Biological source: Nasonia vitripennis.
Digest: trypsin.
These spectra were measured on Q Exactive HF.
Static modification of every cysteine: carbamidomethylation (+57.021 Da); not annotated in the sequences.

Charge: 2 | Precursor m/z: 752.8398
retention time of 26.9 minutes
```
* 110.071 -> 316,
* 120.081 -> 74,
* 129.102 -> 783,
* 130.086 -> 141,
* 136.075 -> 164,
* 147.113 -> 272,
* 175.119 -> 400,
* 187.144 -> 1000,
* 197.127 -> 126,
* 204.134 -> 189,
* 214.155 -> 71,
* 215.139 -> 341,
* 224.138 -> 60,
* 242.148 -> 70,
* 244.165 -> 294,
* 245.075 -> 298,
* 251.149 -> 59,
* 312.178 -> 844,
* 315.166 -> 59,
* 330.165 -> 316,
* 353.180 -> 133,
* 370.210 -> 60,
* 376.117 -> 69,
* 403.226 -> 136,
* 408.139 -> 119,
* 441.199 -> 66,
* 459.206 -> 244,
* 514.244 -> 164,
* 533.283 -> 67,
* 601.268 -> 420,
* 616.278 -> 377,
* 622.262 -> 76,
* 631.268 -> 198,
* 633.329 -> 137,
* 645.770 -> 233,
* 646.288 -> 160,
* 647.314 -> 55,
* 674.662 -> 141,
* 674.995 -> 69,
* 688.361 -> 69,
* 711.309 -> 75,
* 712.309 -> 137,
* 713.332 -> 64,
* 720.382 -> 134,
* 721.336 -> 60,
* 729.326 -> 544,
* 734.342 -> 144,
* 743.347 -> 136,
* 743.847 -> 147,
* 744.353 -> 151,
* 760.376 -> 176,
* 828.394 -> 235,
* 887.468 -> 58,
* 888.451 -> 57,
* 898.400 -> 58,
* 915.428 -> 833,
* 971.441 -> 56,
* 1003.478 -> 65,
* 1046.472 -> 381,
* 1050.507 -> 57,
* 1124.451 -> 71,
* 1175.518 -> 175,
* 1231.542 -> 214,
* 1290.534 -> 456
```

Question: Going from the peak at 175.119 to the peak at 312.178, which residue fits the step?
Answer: A gap of 137.059 fits histidine (H), residue mass 137.059.

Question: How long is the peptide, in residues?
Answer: The peptide is 13 residues long.

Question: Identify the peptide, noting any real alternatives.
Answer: {"TLDEMSVQSSDHR": "near certain"}

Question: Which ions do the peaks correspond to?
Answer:
imm(H) 110.071
y1 175.119
a2 187.144
b2-H2O 197.127
b2 215.139
internal DE 245.075
y2 312.178
internal SVQ 315.166
b3 330.165
internal DEM 376.117
b4-H2O 441.199
b4 459.206
y5 601.268
y11 2+ 645.770
y6-H2O 711.309
y6 729.326
y7 828.394
y8-NH3 898.400
y8 915.428
y9 1046.472
y10 1175.518
y11 1290.534